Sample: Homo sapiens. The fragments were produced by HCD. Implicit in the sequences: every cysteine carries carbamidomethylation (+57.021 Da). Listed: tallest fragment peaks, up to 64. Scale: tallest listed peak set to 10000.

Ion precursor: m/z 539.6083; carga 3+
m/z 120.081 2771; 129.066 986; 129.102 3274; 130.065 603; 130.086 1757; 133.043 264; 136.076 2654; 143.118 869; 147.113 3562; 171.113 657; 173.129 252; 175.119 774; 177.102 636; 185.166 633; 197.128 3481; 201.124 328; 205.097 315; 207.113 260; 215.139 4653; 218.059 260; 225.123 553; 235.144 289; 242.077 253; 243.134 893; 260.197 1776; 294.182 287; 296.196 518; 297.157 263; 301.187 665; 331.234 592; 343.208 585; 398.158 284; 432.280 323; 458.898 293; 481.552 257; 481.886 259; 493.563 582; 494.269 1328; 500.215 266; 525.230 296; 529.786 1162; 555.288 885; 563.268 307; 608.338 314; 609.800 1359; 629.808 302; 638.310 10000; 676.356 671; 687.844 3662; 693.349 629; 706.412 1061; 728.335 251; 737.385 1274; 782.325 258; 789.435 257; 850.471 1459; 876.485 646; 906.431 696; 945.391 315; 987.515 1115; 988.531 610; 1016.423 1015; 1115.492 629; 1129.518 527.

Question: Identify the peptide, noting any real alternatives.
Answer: EIVGCAHLENYALK, confident, 99%

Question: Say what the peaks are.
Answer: 147.113 = y1 +K | 260.197 = y2 +L | 331.234 = y3 +A | 608.338 = y5 +NY | 737.385 = y6 +E | 850.471 = y7 +L | 494.269 = y8 2+ +H | 529.786 = y9 2+ +A | 609.800 = y10 2+ +C | 638.310 = y11 2+ +G | 687.844 = y12 2+ +V | 458.898 = y12 3+ | 243.134 = b2 +EI | 129.102 = y1-H2O | 130.086 = y1-NH3 | 225.123 = b2-H2O | 215.139 = a2 | 218.059 = int. GC | 133.043 = immonium C(cam) | 136.076 = immonium Y